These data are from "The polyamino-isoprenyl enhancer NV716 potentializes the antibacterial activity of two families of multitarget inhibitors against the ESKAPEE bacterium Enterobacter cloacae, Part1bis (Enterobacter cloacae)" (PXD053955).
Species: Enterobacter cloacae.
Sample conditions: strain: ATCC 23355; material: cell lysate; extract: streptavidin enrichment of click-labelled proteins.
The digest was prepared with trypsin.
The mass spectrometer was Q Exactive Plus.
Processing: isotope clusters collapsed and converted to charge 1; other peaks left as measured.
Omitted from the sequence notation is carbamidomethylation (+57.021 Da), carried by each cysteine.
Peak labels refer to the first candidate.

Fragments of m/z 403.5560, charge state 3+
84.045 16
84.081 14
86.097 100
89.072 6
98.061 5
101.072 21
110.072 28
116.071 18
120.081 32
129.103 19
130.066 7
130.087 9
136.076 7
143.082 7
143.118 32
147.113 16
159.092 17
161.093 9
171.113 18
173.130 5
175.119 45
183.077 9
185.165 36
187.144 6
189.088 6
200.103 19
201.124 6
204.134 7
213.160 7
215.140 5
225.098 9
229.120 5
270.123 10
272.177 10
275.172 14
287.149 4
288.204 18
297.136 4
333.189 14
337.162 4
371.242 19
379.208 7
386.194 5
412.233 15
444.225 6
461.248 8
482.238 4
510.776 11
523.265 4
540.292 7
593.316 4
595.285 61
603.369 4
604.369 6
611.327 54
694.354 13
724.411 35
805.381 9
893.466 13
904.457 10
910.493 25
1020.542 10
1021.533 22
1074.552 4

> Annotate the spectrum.
147.11  y1 +K
204.13  y2 +G
275.17  y3 +A
412.23  y4 +H
540.29  y5 +Q
611.33  y6 +A
724.41  y7 +L
910.49  y8 +W
171.11  b2 +VA
129.10  y1-H2O
130.09  y1-NH3
523.27  y5-NH3
893.47  y8-NH3
1021.53  y9-NH3
143.12  a2
200.10  int AQ
337.16  int AQH
84.05  immonium Q-NH3
84.08  immonium K-NH3
86.10  immonium L/I
101.07  immonium Q
110.07  immonium H
159.09  immonium W

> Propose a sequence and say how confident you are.
VAQWLAQHAGK
Estimated probability: 99%